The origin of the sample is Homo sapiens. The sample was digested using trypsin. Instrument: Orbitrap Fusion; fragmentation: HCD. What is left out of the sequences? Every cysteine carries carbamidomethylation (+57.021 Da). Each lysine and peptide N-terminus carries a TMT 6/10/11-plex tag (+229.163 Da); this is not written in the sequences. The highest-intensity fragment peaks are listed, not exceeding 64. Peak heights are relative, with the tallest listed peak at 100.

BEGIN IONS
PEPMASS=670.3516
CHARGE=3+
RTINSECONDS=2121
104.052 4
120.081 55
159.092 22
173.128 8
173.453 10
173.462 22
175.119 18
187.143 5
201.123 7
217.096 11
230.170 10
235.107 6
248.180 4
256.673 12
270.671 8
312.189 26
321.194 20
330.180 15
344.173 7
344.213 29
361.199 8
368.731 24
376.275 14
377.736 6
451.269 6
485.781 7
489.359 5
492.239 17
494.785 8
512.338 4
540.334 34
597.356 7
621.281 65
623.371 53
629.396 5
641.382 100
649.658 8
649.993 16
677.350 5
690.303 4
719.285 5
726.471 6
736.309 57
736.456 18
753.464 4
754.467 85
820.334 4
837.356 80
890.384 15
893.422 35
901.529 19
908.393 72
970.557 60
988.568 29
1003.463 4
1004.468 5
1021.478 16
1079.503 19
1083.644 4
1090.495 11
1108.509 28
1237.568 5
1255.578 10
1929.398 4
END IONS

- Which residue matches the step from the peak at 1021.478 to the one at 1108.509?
  Between the peaks lies a gap of 87.031, matching serine (S), for which the residue mass is 87.032.

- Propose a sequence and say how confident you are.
  NPVTIFSLATN(deam)EMWR
Certainty: very strong

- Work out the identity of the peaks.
  y1 175.119, y2 361.199, y3 492.239, y4 621.281, y5 736.309, y6 837.356, y7 908.393, y8 1021.478, y9 1108.509, y10 1255.578, b1 344.213, b3 540.334, b4 641.382, b5 754.467, b6 901.529, b7 988.568, y2-NH3 344.173, y5-NH3 719.285, y6-NH3 820.334, y7-H2O 890.384, y8-H2O 1003.463, y9-H2O 1090.495, y10-H2O 1237.568, b4-H2O 623.371, b5-H2O 736.456, b7-H2O 970.557, b8-H2O 1083.644, a3 512.338, a5 726.471, internal VT-CO 173.128, internal VT 201.123, internal FS-H2O 217.096, internal FS 235.107, immonium M 104.052, immonium F 120.081, immonium W 159.092, cleaved tag 230.170, y8-H2O iso1 1004.468